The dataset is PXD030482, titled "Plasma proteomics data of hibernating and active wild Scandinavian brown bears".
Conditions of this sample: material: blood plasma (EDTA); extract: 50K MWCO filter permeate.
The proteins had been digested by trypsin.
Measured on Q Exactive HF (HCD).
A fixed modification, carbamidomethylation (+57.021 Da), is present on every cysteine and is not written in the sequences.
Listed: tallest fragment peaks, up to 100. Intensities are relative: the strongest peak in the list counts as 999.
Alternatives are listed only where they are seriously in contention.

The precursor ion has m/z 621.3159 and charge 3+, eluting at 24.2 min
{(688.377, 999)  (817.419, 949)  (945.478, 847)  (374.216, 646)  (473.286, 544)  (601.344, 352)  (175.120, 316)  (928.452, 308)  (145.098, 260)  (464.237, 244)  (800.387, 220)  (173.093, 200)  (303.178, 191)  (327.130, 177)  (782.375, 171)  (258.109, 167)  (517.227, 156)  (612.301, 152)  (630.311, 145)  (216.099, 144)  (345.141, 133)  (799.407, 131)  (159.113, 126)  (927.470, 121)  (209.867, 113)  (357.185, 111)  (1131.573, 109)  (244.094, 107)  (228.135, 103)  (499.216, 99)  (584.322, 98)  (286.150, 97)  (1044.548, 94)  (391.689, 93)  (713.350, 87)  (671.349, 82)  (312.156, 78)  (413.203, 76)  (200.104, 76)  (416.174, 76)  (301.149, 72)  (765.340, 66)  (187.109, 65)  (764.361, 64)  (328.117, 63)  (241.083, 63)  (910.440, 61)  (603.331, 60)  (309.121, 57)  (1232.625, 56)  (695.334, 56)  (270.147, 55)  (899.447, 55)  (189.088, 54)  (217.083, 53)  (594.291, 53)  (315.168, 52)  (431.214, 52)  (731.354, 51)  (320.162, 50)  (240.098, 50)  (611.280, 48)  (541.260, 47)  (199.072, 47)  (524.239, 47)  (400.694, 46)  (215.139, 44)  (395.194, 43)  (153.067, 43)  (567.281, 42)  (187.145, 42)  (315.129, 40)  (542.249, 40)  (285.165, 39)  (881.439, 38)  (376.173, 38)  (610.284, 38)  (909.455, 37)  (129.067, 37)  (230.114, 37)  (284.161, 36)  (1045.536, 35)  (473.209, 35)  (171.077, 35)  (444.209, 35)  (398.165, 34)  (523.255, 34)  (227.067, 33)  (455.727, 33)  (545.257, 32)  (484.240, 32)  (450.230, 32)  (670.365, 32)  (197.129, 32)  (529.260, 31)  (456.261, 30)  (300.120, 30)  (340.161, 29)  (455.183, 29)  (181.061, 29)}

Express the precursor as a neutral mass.
1860.926 Da, where the mass equals 3 times (m/z − 1.00728).

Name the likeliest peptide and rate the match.
TAQDTLTSVQESQVAQR
Chance of being right: 0.99

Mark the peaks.
145.098: a2+, 159.113: int(SV-CO), 171.077: int(TS-H2O), 173.093: b2+, 175.120: y1+, 187.109: int(SV), 187.145: int(TL-CO), 189.088: int(TS), 197.129: int(TL-H2O), 199.072: int(DT-H2O), 200.104: int(AQ), 215.139: int(TL), 216.099: int(SQ), 217.083: int(DT), 228.135: int(VQ), 230.114: int(QE-CO), 240.098: int(QE-H2O), 244.094: int(QD), 258.109: int(QE), 286.150: y2-NH3+, 301.149: b3+, 303.178: y2+, 315.129: int(AQD), 315.168: int(SVQ), 327.130: int(QDT-H2O), 345.141: int(QDT), 357.185: y3-NH3+, 374.216: y3+, 398.165: b4-H2O+, 431.214: int(DTLT), 444.209: int(SVQE), 456.261: y4-NH3+, 464.237: y8-H2O++, 473.286: y4+, 499.216: b5-H2O+, 517.227: b5+, 584.322: y5-NH3+, 601.344: y5+, 612.301: b6-H2O+, 630.311: b6+, 670.365: y6-H2O+, 671.349: y6-NH3+, 688.377: y6+, 713.350: b7-H2O+, 731.354: b7+, 799.407: y7-H2O+, 800.387: b8-H2O+, 817.419: y7+, 899.447: b9-H2O+, 927.470: y8-H2O+, 928.452: y8-NH3+, 945.478: y8+, 1044.548: y9+, 1131.573: y10+, 1232.625: y11+

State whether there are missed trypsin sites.
It has none.

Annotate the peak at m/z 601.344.
m/z 601.344 corresponds to y5+, i.e. the last 5 residues (QVAQR), charge 1+.

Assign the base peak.
What appears at m/z 688.377 is y6+, namely the last 6 residues (SQVAQR), charge 1+.